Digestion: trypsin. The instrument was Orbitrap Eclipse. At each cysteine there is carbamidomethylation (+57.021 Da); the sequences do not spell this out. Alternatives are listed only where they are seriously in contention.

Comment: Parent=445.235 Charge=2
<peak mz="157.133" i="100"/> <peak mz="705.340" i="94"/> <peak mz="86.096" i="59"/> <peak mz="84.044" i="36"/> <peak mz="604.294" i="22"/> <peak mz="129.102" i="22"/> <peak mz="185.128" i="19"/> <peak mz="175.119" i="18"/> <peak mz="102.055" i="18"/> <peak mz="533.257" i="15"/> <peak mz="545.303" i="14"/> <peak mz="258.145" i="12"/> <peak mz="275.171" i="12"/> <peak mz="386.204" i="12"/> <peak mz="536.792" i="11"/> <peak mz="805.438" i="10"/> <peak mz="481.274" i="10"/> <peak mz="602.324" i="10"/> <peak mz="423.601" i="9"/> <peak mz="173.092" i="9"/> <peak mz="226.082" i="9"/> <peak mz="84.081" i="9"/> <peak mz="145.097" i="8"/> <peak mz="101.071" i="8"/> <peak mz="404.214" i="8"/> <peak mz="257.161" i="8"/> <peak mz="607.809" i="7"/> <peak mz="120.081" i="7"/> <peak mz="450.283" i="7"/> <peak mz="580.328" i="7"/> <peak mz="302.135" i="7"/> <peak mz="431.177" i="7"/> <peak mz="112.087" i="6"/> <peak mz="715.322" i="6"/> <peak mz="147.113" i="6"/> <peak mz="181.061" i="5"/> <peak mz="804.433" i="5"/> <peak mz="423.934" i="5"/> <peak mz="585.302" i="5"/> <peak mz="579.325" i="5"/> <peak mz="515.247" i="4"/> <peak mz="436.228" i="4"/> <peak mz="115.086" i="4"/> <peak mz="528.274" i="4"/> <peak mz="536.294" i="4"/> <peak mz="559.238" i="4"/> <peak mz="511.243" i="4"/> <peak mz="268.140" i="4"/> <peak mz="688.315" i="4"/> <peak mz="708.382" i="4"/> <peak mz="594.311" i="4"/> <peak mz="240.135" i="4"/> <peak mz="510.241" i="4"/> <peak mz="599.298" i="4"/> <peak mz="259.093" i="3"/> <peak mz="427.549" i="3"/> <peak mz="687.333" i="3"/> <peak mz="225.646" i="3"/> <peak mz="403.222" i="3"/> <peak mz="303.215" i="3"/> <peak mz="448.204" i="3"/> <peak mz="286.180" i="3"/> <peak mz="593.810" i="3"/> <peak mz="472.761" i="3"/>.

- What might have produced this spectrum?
  AITAEEQK 0.99

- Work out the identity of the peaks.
  - imm(E-H2O), 84.04
- imm(K-NH3), 84.08
- imm(L/I), 86.10
- imm(Q), 101.07
- imm(E), 102.06
- y1-H2O, 129.10
- int. TA-CO, 145.10
- y1, 147.11
- a2, 157.13
- int. TA, 173.09
- b2, 185.13
- y2-H2O, 257.16
- y2-NH3, 258.15
- int. EE, 259.09
- y2, 275.17
- b3, 286.18
- int. TAE, 302.14
- y3-H2O, 386.20
- y3, 404.21
- int. TAEE, 431.18
- prec-H2O++, 436.23
- y4-H2O, 515.25
- y4, 533.26
- y5, 604.29
- y6-H2O, 687.33
- y6-NH3, 688.32
- y6, 705.34